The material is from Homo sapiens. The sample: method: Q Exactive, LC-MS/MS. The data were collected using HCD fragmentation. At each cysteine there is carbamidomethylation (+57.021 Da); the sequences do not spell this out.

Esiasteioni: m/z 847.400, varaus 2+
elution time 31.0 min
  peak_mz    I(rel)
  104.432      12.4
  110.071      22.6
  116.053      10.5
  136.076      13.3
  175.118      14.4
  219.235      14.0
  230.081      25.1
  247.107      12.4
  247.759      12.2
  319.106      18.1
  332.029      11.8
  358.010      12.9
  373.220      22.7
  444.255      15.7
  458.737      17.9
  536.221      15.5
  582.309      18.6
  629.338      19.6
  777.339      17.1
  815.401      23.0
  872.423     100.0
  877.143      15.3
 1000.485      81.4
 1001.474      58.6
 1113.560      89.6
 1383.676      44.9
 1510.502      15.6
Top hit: YM[Oxidation]GNVLQGGEGQAPTR
Reliability: 99%
Modifications: oxidation on M2 | Formula: C70H112N22O25S | Protein match: Acetyl-CoA acetyltransferase, mitochondrial (ACAT1, P24752) | Residues: 90-105 | Protein's organism: Homo sapiens | Observed mass: 1692.785 Da | Order not fixed by the main ion series: Y1-M2, G3-V5, G9-E10, G11-Q12, P14-T15
Ion assignments: Y immonium = 136.076, y1 = 175.118, b2-CH4SO = 247.107, internal-M[Oxidation]GN = 319.106, y3 = 373.220, y4 = 444.255, y6 = 629.338, y8 = 815.401, y9 = 872.423, y10 = 1000.485, b10-CH4SO = 1001.474, y11 = 1113.560, y14 = 1383.676